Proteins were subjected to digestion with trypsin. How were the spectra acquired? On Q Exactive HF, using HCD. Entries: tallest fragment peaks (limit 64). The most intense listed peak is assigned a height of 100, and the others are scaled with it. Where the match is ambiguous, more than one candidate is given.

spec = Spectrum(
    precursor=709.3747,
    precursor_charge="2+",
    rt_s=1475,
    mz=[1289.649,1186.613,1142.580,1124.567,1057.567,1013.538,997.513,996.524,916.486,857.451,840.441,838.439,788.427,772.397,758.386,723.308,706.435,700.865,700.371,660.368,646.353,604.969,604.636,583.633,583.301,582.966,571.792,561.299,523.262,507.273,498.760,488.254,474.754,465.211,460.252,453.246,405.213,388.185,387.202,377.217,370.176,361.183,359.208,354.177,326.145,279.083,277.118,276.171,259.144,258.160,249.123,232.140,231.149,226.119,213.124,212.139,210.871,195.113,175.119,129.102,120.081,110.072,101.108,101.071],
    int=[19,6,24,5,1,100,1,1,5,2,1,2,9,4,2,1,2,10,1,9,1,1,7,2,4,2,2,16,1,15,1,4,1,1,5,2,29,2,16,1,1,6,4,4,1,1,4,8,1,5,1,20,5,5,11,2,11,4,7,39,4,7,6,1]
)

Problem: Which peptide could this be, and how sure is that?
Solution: KFEPQQVTVEGR (secure)

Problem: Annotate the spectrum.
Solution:
* 101.07 = immonium Q
* 101.11 = a1
* 120.08 = immonium F
* 175.12 = y1
* 226.12 = PQ internal
* 232.14 = y2
* 249.12 = FE-28 internal
* 258.16 = b2-18
* 259.14 = b2-17
* 276.17 = b2
* 277.12 = FE internal
* 354.18 = PQQ internal
* 361.18 = y3
* 377.22 = a3
* 387.20 = b3-18
* 388.19 = b3-17
* 405.21 = b3
* 453.25 = PQQV internal
* 460.25 = y4
* 498.76 = y9-17^2+
* 507.27 = y9^2+
* 561.30 = y5
* 571.79 = y10^2+
* 660.37 = y6
* 700.37 = p-18^2+
* 700.87 = p-17^2+
* 758.39 = b6
* 788.43 = y7
* 857.45 = b7
* 916.49 = y8
* 1013.54 = y9
* 1057.57 = b9
* 1124.57 = y10-18
* 1142.58 = y10
* 1186.61 = b10
* 1289.65 = y11

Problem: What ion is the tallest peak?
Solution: You are looking at y9 at m/z 1013.538, which corresponds to the last 9 residues (PQQVTVEGR), charge 1+.

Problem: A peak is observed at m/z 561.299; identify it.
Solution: m/z 561.299 = y5; the last 5 residues (TVEGR), charge 1+.